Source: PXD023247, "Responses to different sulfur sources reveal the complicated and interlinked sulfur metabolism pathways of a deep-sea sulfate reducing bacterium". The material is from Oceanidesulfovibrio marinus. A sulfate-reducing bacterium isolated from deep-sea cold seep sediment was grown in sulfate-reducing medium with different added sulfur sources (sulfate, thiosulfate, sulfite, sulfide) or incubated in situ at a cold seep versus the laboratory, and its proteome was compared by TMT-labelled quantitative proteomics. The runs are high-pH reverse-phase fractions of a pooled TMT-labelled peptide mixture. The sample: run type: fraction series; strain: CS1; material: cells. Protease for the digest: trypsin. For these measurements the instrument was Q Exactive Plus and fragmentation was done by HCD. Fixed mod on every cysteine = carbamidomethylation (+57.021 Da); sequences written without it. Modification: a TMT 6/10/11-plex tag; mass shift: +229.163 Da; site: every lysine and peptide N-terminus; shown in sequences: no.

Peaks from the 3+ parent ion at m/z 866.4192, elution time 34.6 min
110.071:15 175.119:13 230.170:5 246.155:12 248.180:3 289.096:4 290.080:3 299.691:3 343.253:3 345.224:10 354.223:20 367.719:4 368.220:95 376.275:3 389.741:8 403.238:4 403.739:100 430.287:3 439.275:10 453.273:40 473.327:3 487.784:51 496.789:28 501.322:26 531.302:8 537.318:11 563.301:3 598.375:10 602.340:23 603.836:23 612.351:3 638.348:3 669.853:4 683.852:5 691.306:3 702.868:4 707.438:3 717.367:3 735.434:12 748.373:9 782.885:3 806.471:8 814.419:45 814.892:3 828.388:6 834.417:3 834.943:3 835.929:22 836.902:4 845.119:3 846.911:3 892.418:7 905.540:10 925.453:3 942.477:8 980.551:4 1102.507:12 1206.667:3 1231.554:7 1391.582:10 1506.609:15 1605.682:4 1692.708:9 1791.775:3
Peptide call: LSAPHAVSVDCECQPDAWVAR
Confidence: very strong
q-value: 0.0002
Ions assigned:
m/z 403.739: b6 2+
m/z 368.220: b5 2+
m/z 487.784: b8-H2O 2+
m/z 814.419: y7
m/z 453.273: b7 2+
m/z 496.789: b8 2+
m/z 501.322: b3
m/z 603.836: b10 2+
m/z 602.340: y5
m/z 110.071: imm. H
m/z 1506.609: y12
m/z 175.119: y1
m/z 1102.507: y9
m/z 735.434: b5
m/z 246.155: y2
m/z 537.318: b9-H2O 2+
m/z 345.224: y3
m/z 598.375: b4
m/z 1391.582: y11
m/z 905.540: b7
m/z 748.373: b12 2+
m/z 1692.708: y14
m/z 942.477: y8
m/z 531.302: y4
m/z 806.471: b6
m/z 1231.554: y10
m/z 892.418: b14 2+
m/z 828.388: b13 2+
m/z 230.170: cleaved tag
m/z 683.852: b11 2+
m/z 1605.682: y13
m/z 289.096: internal CQ
m/z 430.287: b2
m/z 707.438: a5
m/z 717.367: y6
m/z 343.253: b1
m/z 925.453: y8-NH3
m/z 1206.667: b10
m/z 290.080: internal CE
m/z 1791.775: y15
m/z 473.327: a3